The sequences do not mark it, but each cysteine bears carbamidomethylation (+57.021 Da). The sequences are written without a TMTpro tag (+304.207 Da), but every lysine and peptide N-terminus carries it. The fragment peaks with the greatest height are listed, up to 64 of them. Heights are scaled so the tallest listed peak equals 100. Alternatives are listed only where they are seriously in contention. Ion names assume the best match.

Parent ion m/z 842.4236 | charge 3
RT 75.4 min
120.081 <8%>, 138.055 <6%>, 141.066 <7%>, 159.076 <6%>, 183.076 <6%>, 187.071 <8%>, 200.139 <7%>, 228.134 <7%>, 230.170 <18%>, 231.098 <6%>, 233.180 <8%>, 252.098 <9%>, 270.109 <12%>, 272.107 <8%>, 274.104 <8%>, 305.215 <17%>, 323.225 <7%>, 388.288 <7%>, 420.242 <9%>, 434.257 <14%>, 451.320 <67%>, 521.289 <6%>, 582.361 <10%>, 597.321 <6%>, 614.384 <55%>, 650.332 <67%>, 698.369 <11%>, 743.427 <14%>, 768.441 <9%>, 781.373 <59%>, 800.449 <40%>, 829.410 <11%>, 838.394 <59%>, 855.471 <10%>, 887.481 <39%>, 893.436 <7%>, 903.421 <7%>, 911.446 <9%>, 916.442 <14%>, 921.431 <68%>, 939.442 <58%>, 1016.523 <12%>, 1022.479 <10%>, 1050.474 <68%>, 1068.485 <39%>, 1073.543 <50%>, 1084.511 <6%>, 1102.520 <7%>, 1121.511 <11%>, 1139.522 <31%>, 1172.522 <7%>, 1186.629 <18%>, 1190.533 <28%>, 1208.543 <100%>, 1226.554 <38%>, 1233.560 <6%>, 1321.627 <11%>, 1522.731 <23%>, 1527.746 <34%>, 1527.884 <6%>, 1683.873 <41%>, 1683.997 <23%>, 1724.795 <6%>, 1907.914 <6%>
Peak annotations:
y1 451.320
y2 614.384
y3 743.427
y4 800.449
y5 887.481
y6 1016.523
y7 1073.543
y8 1186.629
b1 420.242
b2 521.289
b3 650.332
b4 781.373
b5 838.394
b6 939.442
b7 1068.485
b8 1139.522
b9 1226.554
b6-H2O 921.431
b7-H2O 1050.474
b8-H2O 1121.511
b9-H2O 1208.543
b10-H2O 1321.627
a6 911.446
internal GT-H2O 141.066
internal GT 159.076
internal GE 187.071
internal TE 231.098
internal GES 274.104
intact tag 305.215
Call: DTEMGTEASILGESGEYK
Confidence: 0.99
Molecular formula: C95[13C]14H175N21[15N]4O40S
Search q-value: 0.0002
Taxon: Rattus norvegicus
Neutral mass: 2524.249 Da

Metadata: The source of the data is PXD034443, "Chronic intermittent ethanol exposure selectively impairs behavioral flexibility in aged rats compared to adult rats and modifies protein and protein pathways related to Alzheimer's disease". The sample was prepared from Rattus norvegicus. Recorded for this sample: material: hippocampus; time: young adult (8 weeks old at start); tmt mix: ethanol gavage and water gavage rats; fraction: 12. The digest was prepared with trypsin. Recorded on Q Exactive HF.